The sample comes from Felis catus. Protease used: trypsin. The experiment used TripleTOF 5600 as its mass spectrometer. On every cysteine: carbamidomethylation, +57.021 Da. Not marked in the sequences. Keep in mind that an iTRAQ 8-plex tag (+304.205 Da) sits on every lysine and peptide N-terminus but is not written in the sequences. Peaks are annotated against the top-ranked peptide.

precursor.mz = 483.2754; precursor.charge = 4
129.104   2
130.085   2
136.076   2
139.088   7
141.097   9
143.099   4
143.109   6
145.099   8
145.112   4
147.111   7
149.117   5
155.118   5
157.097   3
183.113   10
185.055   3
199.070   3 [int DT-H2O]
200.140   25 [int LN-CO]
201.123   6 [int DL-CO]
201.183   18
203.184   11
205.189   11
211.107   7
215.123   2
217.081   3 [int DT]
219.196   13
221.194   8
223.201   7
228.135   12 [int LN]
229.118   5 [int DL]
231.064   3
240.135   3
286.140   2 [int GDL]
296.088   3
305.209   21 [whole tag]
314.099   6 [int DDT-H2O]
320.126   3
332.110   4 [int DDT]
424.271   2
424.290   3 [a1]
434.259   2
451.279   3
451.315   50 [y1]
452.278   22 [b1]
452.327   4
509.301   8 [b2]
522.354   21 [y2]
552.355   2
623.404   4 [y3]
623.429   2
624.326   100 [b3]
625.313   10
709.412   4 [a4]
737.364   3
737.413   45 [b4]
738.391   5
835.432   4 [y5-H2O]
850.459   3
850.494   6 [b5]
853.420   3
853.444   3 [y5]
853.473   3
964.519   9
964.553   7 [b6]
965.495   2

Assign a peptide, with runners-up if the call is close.
FGDLLNIDDTAK
Confidence: 90%
Other possibilities: none

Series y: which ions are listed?
y1, y2, y3 and y5.